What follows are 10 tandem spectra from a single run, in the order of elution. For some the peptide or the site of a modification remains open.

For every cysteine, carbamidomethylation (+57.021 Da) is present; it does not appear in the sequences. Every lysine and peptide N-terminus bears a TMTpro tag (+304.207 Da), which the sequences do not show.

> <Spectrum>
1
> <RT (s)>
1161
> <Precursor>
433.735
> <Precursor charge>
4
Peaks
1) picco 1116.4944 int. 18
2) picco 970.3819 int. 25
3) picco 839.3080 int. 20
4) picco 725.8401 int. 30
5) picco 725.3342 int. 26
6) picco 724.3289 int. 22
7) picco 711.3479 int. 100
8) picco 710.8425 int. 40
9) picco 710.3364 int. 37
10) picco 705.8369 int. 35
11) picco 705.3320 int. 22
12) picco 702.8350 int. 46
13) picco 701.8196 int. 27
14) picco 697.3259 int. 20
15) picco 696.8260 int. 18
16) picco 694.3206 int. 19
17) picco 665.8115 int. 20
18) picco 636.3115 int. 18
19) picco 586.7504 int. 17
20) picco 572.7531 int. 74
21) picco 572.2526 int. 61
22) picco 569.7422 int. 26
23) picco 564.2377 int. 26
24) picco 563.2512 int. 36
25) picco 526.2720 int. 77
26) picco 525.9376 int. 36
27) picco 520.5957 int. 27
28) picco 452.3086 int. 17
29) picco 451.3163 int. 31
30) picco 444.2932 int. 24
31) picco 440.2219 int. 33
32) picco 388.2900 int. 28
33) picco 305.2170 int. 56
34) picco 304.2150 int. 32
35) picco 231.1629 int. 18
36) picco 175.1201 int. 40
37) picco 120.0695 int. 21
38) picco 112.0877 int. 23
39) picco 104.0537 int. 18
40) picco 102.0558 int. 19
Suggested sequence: RCEEMDRK
Reliability: high
PTMs: only the fixed ones; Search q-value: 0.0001
Labelled peaks: 102.0558 is immonium E | 104.0537 is immonium M | 112.0877 is immonium R-NH3 | 231.1629 is b1²⁺ | 304.2150 is y2²⁺ | 305.2170 is cleaved tag | 440.2219 is b4²⁺ | 451.3163 is y1 | 563.2512 is b6²⁺ | 636.3115 is y7²⁺

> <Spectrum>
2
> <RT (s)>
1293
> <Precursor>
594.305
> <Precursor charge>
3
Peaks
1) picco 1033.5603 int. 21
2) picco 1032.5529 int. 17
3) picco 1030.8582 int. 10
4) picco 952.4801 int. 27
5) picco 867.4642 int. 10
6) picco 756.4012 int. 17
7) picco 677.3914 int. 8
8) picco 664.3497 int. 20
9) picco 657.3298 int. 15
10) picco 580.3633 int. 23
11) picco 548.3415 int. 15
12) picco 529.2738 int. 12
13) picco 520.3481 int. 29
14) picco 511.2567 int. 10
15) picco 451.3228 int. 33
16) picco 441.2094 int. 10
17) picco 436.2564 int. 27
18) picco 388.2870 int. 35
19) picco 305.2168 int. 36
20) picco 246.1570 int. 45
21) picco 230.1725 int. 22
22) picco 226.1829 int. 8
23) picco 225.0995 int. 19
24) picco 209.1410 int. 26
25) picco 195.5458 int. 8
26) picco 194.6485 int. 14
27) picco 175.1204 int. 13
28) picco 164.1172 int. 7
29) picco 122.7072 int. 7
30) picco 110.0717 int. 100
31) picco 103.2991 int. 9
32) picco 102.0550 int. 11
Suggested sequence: MPMHSHVQAPDAR
Reliability: very high
PTMs: only the fixed ones; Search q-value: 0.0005
Labelled peaks: 110.0717 is immonium H | 175.1204 is y1 | 225.0995 is internal HS | 246.1570 is y2 | 305.2168 is cleaved tag | 436.2564 is b1 | 441.2094 is y4-NH3 | 529.2738 is y5 | 657.3298 is y6 | 664.3497 is b3 | 756.4012 is y7

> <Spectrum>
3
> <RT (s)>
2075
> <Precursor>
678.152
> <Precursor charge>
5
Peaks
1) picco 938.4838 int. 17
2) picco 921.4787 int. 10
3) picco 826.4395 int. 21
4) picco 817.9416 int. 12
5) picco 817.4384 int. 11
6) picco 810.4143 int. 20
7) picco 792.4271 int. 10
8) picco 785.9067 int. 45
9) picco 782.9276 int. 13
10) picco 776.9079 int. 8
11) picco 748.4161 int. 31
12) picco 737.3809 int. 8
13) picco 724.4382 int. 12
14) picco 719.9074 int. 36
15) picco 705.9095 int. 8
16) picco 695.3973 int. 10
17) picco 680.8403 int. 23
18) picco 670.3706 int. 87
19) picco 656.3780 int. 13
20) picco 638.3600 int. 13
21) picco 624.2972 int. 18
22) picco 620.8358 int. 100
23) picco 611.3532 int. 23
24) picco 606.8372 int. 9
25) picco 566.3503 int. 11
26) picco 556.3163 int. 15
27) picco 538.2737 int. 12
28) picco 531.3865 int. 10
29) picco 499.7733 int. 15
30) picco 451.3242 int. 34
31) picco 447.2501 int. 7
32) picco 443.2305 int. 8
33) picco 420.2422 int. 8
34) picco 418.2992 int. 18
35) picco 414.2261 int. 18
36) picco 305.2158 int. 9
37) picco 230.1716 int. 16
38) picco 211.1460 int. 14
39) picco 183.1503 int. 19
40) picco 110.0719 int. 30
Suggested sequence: DGRDHIIEVVGSSM(ox)PLIGDHQDEDK
Reliability: very high
PTMs: oxidation on M14; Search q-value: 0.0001
Labelled peaks: 110.0719 is immonium H | 183.1503 is internal PL-CO | 211.1460 is internal PL | 305.2158 is cleaved tag | 414.2261 is b8³⁺ | 420.2422 is b1 | 443.2305 is b5²⁺ | 447.2501 is b9³⁺ | 451.3242 is y1 | 499.7733 is b6²⁺ | 538.2737 is y6²⁺ | 556.3163 is b7²⁺ | 566.3503 is y2 | 620.8358 is b8²⁺ | 624.2972 is y8²⁺ | 670.3706 is b9²⁺ | 680.8403 is y9²⁺ | 695.3973 is y3 | 719.9074 is b10²⁺ | 737.3809 is y10²⁺ | 748.4161 is b11²⁺ | 776.9079 is y11-H2O²⁺ | 782.9276 is b12-H2O²⁺ | 785.9067 is y11²⁺ | 810.4143 is y4 | 826.4395 is b13-H2O²⁺ | 938.4838 is y5

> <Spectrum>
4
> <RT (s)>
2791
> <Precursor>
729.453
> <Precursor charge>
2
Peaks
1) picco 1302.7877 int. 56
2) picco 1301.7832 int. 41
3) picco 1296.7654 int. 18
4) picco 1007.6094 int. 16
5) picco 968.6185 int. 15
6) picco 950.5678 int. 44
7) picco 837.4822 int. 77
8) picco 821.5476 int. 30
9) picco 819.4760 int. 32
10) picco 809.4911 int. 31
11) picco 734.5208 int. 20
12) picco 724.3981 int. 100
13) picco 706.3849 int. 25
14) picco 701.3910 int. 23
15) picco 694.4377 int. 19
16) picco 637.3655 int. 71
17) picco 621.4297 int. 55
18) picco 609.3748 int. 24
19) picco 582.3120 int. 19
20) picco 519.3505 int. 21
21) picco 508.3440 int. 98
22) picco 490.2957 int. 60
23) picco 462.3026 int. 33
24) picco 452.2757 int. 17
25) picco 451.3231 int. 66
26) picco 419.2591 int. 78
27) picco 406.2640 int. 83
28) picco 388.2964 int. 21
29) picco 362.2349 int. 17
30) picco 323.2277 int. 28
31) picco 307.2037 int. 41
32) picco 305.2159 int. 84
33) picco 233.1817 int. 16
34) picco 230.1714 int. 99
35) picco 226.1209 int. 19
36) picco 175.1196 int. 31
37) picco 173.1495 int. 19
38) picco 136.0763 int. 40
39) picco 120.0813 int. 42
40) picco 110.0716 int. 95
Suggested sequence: NAFSLLGK
Reliability: very high
PTMs: only the fixed ones; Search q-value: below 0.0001
Labelled peaks: 120.0813 is immonium F | 305.2159 is cleaved tag | 419.2591 is b1 | 451.3231 is y1 | 462.3026 is a2 | 490.2957 is b2 | 508.3440 is y2 | 609.3748 is a3 | 621.4297 is y3 | 637.3655 is b3 | 706.3849 is b4-H2O | 724.3981 is b4 | 734.5208 is y4 | 809.4911 is a5 | 819.4760 is b5-H2O | 821.5476 is y5 | 837.4822 is b5 | 950.5678 is b6 | 968.6185 is y6

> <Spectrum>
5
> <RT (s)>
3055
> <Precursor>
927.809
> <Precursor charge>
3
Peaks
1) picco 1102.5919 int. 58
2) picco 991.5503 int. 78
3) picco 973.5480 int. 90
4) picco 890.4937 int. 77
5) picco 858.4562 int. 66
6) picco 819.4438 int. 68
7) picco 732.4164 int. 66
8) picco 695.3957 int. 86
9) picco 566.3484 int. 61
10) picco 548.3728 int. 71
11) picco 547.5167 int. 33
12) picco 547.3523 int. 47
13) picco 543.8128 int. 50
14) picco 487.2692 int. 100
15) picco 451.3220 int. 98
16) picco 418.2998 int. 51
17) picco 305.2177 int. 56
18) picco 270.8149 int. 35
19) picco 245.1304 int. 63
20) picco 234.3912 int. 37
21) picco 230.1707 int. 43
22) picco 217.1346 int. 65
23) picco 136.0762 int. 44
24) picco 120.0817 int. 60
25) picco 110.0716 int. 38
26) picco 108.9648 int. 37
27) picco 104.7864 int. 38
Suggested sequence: LEGAGSATIAEVEM(ox)PFYEDK
Reliability: high
PTMs: oxidation on M14; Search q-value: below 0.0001
Labelled peaks: 120.0817 is immonium F | 136.0762 is immonium Y | 217.1346 is internal PF-CO | 245.1304 is internal PF | 305.2177 is cleaved tag | 418.2998 is b1 | 451.3220 is y1 | 566.3484 is y2 | 695.3957 is y3 | 732.4164 is b5 | 819.4438 is b6 | 858.4562 is y4 | 890.4937 is b7 | 991.5503 is b8 | 1102.5919 is y6

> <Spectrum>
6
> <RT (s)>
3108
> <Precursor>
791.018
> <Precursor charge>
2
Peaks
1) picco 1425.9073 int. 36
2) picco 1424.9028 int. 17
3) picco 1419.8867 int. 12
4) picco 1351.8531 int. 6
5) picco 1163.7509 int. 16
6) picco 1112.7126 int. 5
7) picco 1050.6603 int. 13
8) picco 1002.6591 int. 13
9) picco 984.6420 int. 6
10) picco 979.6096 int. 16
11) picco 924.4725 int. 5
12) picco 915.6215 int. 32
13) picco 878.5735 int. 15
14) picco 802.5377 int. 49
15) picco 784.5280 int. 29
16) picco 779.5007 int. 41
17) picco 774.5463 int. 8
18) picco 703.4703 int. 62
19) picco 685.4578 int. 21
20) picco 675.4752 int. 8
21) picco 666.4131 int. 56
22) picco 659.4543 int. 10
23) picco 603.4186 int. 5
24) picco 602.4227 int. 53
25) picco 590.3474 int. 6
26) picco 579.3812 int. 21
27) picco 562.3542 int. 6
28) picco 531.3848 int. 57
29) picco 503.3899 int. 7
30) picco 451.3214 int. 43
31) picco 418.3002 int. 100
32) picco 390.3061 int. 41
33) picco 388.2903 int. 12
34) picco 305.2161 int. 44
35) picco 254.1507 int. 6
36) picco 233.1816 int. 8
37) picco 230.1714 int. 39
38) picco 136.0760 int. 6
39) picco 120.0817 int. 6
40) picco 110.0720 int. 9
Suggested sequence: LLATVLSQK
Reliability: very high
PTMs: only the fixed ones; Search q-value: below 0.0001
Labelled peaks: 305.2161 is cleaved tag | 390.3061 is a1 | 418.3002 is b1 | 451.3214 is y1 | 503.3899 is a2 | 531.3848 is b2 | 562.3542 is y2-NH3 | 579.3812 is y2 | 602.4227 is b3 | 666.4131 is y3 | 675.4752 is a4 | 685.4578 is b4-H2O | 703.4703 is b4 | 774.5463 is a5 | 779.5007 is y4 | 784.5280 is b5-H2O | 802.5377 is b5 | 878.5735 is y5 | 915.6215 is b6 | 979.6096 is y6 | 984.6420 is b7-H2O | 1002.6591 is b7 | 1050.6603 is y7 | 1112.7126 is b8-H2O | 1163.7509 is y8

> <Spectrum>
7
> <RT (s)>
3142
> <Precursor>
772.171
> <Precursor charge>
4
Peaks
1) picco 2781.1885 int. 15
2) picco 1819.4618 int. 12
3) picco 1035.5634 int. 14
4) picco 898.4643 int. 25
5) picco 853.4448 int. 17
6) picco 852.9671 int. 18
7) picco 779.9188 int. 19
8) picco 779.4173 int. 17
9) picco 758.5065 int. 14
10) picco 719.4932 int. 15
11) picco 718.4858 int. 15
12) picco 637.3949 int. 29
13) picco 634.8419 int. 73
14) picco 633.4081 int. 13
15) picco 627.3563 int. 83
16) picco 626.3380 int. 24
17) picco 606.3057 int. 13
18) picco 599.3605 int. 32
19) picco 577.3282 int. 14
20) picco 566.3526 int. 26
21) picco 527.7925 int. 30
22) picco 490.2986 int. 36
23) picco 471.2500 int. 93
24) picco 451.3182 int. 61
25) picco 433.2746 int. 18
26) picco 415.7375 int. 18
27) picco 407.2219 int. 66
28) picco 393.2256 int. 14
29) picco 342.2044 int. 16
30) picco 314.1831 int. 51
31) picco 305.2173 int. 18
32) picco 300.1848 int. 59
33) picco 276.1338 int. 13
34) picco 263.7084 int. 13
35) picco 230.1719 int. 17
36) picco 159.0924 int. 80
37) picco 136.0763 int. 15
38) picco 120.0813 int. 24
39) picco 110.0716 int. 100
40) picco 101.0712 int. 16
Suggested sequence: QGHWQIVDLLLTHGADVNM(ox)ADK
Reliability: very high
PTMs: oxidation on M19; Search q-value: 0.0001
Labelled peaks: 101.0712 is immonium Q | 110.0716 is immonium H | 159.0924 is immonium W | 305.2173 is cleaved tag | 314.1831 is b3²⁺ | 342.2044 is internal DLL | 407.2219 is b4²⁺ | 433.2746 is b1 | 451.3182 is y1 | 471.2500 is b5²⁺ | 490.2986 is b2 | 527.7925 is b6²⁺ | 566.3526 is y2 | 577.3282 is b7²⁺ | 599.3605 is a3 | 626.3380 is b8-NH3²⁺ | 627.3563 is b3 | 634.8419 is b8²⁺ | 637.3949 is y3 | 898.4643 is y5

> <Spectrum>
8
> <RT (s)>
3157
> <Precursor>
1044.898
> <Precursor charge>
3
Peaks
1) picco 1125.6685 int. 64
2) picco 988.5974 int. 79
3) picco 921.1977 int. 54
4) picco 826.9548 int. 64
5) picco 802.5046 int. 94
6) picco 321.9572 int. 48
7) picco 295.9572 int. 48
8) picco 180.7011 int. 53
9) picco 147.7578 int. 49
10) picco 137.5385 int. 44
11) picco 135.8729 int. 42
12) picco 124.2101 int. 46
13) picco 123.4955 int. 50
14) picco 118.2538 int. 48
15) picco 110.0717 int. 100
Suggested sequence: VGLVEWHPTTNNILFSAGYDYK
Reliability: low
Labelled peaks: 110.0717 is immonium H | 802.5046 is b5 | 826.9548 is b12²⁺ | 988.5974 is b6

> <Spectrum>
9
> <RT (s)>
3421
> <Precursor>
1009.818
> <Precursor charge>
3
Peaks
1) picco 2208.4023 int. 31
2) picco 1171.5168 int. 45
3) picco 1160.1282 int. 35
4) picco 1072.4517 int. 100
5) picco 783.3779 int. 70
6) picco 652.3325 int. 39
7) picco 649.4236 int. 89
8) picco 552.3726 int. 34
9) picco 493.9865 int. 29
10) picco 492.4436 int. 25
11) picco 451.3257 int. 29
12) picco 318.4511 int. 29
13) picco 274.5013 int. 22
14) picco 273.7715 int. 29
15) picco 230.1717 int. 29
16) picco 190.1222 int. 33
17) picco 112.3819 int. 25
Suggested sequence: MSEMCEVLVYDSWEAEDPTK
Reliability: high
PTMs: only the fixed ones; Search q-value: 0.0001
Labelled peaks: 451.3257 is y1 | 552.3726 is y2 | 649.4236 is y3 | 652.3325 is b3 | 783.3779 is b4 | 1072.4517 is b6 | 1171.5168 is b7

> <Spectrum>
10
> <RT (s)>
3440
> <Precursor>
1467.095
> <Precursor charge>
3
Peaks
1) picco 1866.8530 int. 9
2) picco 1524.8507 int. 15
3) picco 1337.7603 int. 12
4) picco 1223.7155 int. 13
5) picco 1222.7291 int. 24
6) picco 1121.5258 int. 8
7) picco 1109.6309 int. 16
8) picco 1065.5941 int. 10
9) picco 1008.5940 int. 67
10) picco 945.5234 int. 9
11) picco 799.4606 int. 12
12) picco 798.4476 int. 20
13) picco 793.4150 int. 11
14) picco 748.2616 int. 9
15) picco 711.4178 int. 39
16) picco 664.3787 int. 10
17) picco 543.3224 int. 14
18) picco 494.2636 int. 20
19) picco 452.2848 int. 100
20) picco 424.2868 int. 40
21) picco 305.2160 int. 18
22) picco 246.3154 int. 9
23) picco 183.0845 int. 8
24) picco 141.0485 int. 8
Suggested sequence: FPPGLEVAEQSSGELGPGNEPAAHSLWDLTPLSPAPLASR
Reliability: low
Labelled peaks: 305.2160 is cleaved tag | 424.2868 is a1 | 452.2848 is b1 | 494.2636 is internal PPGLE | 543.3224 is y5 | 711.4178 is y7 | 798.4476 is y8 | 945.5234 is b6 | 1008.5940 is y10 | 1109.6309 is y11 | 1222.7291 is y12 | 1337.7603 is y13

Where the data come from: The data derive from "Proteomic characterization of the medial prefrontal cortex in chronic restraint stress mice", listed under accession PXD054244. The sample was taken from Mus musculus. Sample details: material: medial prefrontal cortex. Protease: trypsin. The measurements were made on Orbitrap Fusion Lumos.